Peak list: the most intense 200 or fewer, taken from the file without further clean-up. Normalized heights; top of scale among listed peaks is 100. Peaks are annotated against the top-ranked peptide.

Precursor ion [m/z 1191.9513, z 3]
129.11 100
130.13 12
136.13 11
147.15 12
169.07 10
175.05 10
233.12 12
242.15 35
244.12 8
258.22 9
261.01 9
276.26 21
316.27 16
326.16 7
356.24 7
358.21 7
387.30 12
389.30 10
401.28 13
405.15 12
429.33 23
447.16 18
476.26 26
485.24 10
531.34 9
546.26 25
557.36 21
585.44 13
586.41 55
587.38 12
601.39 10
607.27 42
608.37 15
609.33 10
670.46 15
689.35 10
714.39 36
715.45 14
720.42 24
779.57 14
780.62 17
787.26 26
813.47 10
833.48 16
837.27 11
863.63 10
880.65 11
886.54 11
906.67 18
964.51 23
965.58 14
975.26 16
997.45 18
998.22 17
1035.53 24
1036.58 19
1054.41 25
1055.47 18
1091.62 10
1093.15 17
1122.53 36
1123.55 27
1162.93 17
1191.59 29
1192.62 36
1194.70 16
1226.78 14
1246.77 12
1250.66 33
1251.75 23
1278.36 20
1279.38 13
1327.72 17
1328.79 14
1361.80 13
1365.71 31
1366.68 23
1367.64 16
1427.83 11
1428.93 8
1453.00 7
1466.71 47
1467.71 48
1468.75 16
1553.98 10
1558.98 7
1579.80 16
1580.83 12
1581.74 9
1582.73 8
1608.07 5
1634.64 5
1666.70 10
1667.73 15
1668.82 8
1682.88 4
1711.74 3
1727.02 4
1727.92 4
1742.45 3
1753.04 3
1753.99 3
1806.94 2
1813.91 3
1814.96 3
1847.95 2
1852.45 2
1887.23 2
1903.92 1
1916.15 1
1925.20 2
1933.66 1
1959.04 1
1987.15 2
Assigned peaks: [(147.15, "y(1) +K"), (276.26, "y(2) +E"), (405.15, "y(3) +E"), (476.26, "y(4) +A"), (607.27, "y(5) +M"), (720.42, "y(6) +I"), (833.48, "y(7) +L"), (964.51, "y(8) +M"), (1035.53, "y(9) +A"), (1122.53, "y(10) +S"), (1250.66, "y(12) +GA"), (1365.71, "y(13) +D"), (1466.71, "y(14) +T"), (1579.80, "y(15) +L"), (1727.02, "y(16) +F"), (1813.91, "y(17) +S"), (1453.00, "y(28)++"), (1666.70, "y(32)++"), (242.15, "b(2) +LK"), (557.36, "b(5) +PAF"), (670.46, "b(6) +I"), (1558.98, "b(15)"), (1847.95, "b(18) +N[+0.9840]SS"), (1162.93, "b(22)++"), (1226.78, "b(24)++ +GA"), (1427.83, "b(28)++"), (129.11, "y(1)-H2O"), (258.22, "y(2)-H2O"), (387.30, "y(3)-H2O"), (136.13, "Imm-Y"), (608.37, "y(5) 13C"), (965.58, "y(8) 13C"), (1036.58, "y(9) 13C"), (1123.55, "y(10) 13C"), (1251.75, "y(12) 13C"), (1366.68, "y(13) 13C"), (1467.71, "y(14) 13C"), (1580.83, "y(15) 13C"), (1727.92, "y(16) 13C"), (1814.96, "y(17) 13C")]
Potential peptides:
* LKPAFIKPYGTVTAAN[+0.9840]SSFLTDGASAMLIMAEEK - tentative, 50%
* LKPAFIKPYGTVTAANSSFLTDGASAMLIMAEEK via the M+1 peak - speculative, 25%
* none of these - speculative, 25%
Either deamidation, or the instrument picked a heavier isotope.
Precursor neutral mass: 3572.832 Da

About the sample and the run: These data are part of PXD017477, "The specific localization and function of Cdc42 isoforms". Origin (species): Homo sapiens. GFP-Trap pull-down from transfected HEK cell lysates, on-bead trypsin/LysC digestion, C18 StageTip desalting; nanoLC C18 50 cm, 100 min gradient, Orbitrap Fusion with HCD and ion-trap MS/MS; Sequest HT/Proteome Discoverer search results (.msf). The sample: strain: HEK; material: cell lysate; extract: GFP-Trap immunoprecipitation, on-bead trypsin/LysC digest; time: 2 days after transfection. Digestion of the proteins employed trypsin. MS instrument: Orbitrap Fusion | fragmentation: HCD. Expect fragment mass errors of up to 0.5 m/z.